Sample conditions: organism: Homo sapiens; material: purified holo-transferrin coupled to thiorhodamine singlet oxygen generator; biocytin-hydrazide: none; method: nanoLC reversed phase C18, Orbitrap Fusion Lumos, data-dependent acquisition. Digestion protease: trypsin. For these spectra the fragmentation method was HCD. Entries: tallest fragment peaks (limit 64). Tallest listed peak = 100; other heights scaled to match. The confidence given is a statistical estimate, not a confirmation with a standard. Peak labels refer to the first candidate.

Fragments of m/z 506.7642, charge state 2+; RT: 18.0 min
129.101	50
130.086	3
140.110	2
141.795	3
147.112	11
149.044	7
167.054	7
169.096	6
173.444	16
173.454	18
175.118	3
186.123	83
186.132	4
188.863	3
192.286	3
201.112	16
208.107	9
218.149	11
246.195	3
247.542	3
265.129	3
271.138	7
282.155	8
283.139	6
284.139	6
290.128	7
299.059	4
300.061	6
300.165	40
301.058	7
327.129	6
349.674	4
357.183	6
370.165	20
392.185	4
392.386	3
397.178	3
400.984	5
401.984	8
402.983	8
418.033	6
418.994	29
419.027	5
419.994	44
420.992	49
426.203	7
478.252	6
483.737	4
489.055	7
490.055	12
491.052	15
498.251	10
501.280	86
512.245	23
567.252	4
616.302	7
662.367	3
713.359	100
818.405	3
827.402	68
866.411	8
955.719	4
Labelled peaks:
147.112 y1+
218.149 y2+
501.280 y4+
616.302 y5+
713.359 y6+
357.183 y6++
827.402 y7+
478.252 y8++
186.123 b2+
300.165 b3+
512.245 b5+
866.411 b8+
129.101 y1-H2O+
130.086 y1-NH3+
169.096 b2-NH3+
282.155 b3-H2O+
283.139 b3-NH3+
498.251 prec-NH3++
284.139 internal PW
327.129 internal NPD
567.252 internal PDPWA
Candidate: GKNPDPWAK 99%
Modified residues: none
Elemental formula: C46H69N13O13
Error: +0.1 ppm
Backbone bonds with an ion: 7 of 8
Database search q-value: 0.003
Source protein: Serotransferrin (TF, P02787)
Organism: Homo sapiens